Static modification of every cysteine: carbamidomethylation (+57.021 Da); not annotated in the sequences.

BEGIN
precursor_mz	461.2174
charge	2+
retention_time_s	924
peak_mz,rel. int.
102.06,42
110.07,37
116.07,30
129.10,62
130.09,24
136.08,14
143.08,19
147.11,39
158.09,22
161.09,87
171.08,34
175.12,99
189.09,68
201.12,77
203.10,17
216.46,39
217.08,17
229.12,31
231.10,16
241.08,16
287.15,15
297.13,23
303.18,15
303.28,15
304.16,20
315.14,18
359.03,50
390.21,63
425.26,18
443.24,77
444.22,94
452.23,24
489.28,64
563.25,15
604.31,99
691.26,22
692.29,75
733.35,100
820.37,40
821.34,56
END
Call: TSEDVSQR
Conf.: 99%
Mods: none | Formula: C35H60N12O17 | Mass error: +0.3 ppm | Matched intensity: 44% | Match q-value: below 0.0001 | Protein match: MAP kinase-activating death domain protein (MADD, Q8WXG6) | Location: 1274-1281 | Neutral mass: 920.420 Da | Order not shown by the fragments: none
Marked peaks:
175.12  y1
303.18  y2
390.21  y3
489.28  y4
604.31  y5
733.35  y6
820.37  y7
189.09  b2
158.09  y1-NH3
171.08  b2-H2O
161.09  a2
217.08  int(SE)
102.06  immonium E

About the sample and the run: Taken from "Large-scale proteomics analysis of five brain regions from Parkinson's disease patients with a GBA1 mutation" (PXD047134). Organism of origin: Homo sapiens. Sample conditions: material: brain tissue; clinical group: idiopathic Parkinson's disease. Protease used: trypsin. Recorded with HCD fragmentation (instrument: Q Exactive HF).